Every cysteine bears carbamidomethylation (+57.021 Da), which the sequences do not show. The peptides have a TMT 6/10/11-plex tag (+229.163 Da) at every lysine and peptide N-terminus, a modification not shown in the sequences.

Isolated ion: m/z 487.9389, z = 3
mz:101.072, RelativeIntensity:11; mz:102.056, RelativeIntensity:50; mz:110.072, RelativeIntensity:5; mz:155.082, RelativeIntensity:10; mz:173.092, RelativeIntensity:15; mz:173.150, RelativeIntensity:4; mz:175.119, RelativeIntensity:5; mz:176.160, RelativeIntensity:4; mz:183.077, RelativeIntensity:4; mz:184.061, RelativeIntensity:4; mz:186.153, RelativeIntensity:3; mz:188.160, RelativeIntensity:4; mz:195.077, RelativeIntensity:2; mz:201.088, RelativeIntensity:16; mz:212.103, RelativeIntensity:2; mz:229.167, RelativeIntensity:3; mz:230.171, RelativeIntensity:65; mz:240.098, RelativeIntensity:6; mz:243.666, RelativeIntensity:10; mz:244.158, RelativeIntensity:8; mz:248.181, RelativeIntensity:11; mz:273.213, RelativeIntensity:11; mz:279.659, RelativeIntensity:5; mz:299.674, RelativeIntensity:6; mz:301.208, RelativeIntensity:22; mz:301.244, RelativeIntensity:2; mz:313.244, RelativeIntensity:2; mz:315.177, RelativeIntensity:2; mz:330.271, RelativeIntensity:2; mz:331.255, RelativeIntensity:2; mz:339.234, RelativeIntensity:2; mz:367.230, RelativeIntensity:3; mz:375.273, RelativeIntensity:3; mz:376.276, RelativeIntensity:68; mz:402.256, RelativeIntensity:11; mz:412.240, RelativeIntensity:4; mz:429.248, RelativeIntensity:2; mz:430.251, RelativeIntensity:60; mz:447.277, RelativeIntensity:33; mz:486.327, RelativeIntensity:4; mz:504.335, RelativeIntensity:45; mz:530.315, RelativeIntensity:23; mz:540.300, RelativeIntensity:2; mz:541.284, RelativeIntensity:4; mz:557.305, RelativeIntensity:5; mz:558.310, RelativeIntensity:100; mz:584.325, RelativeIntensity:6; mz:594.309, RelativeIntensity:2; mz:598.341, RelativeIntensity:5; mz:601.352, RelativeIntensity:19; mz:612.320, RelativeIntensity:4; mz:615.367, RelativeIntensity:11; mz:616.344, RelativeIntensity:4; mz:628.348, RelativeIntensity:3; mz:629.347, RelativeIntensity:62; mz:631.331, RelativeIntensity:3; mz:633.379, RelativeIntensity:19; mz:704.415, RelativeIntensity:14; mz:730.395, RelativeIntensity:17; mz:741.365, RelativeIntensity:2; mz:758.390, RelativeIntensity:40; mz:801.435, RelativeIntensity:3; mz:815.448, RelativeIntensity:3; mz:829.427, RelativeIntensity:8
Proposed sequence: AEQAEAEQK
Reliability: firm
Modified residues: only the fixed ones
Calculated monoisotopic mass: 1460.7877 Da
Share of listed intensity explained: 81%
Cleavages seen: 8 of 8
Taxon: Mus musculus
Observed mass: 1460.795 Da
Ions assigned:
mz:101.072, RelativeIntensity:11, label:imm Q; mz:102.056, RelativeIntensity:50, label:imm E; mz:110.072, RelativeIntensity:5, label:?; mz:155.082, RelativeIntensity:10, label:?; mz:173.092, RelativeIntensity:15, label:int(AE-CO); mz:173.150, RelativeIntensity:4, label:?; mz:175.119, RelativeIntensity:5, label:?; mz:176.160, RelativeIntensity:4, label:?; mz:183.077, RelativeIntensity:4, label:int(AE-H2O); mz:184.061, RelativeIntensity:4, label:?; mz:186.153, RelativeIntensity:3, label:?; mz:188.160, RelativeIntensity:4, label:?; mz:195.077, RelativeIntensity:2, label:?; mz:201.088, RelativeIntensity:16, label:int(AE); mz:212.103, RelativeIntensity:2, label:?; mz:229.167, RelativeIntensity:3, label:?; mz:230.171, RelativeIntensity:65, label:whole tag; mz:240.098, RelativeIntensity:6, label:?; mz:243.666, RelativeIntensity:10, label:?; mz:244.158, RelativeIntensity:8, label:y2-NH3++; mz:248.181, RelativeIntensity:11, label:?; mz:273.213, RelativeIntensity:11, label:a1; mz:279.659, RelativeIntensity:5, label:?; mz:299.674, RelativeIntensity:6, label:?; mz:301.208, RelativeIntensity:22, label:b1; mz:301.244, RelativeIntensity:2, label:?; mz:313.244, RelativeIntensity:2, label:?; mz:315.177, RelativeIntensity:2, label:?; mz:330.271, RelativeIntensity:2, label:?; mz:331.255, RelativeIntensity:2, label:?; mz:339.234, RelativeIntensity:2, label:?; mz:367.230, RelativeIntensity:3, label:?; mz:375.273, RelativeIntensity:3, label:?; mz:376.276, RelativeIntensity:68, label:y1; mz:402.256, RelativeIntensity:11, label:a2; mz:412.240, RelativeIntensity:4, label:b2-H2O; mz:429.248, RelativeIntensity:2, label:?; mz:430.251, RelativeIntensity:60, label:b2; mz:447.277, RelativeIntensity:33, label:?; mz:486.327, RelativeIntensity:4, label:y2-H2O; mz:504.335, RelativeIntensity:45, label:y2; mz:530.315, RelativeIntensity:23, label:a3; mz:540.300, RelativeIntensity:2, label:b3-H2O; mz:541.284, RelativeIntensity:4, label:b3-NH3; mz:557.305, RelativeIntensity:5, label:?; mz:558.310, RelativeIntensity:100, label:b3; mz:584.325, RelativeIntensity:6, label:?; mz:594.309, RelativeIntensity:2, label:?; mz:598.341, RelativeIntensity:5, label:?; mz:601.352, RelativeIntensity:19, label:a4; mz:612.320, RelativeIntensity:4, label:b4-NH3; mz:615.367, RelativeIntensity:11, label:y3-H2O; mz:616.344, RelativeIntensity:4, label:?; mz:628.348, RelativeIntensity:3, label:?; mz:629.347, RelativeIntensity:62, label:b4; mz:631.331, RelativeIntensity:3, label:?; mz:633.379, RelativeIntensity:19, label:y3; mz:704.415, RelativeIntensity:14, label:y4; mz:730.395, RelativeIntensity:17, label:a5; mz:741.365, RelativeIntensity:2, label:b5-NH3; mz:758.390, RelativeIntensity:40, label:b5; mz:801.435, RelativeIntensity:3, label:a6; mz:815.448, RelativeIntensity:3, label:y5-H2O; mz:829.427, RelativeIntensity:8, label:b6

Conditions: Sample source (organism): Mus musculus. Experimental condition: material: skeletal muscle. The digest was prepared with trypsin. Instrument used: Q Exactive HF.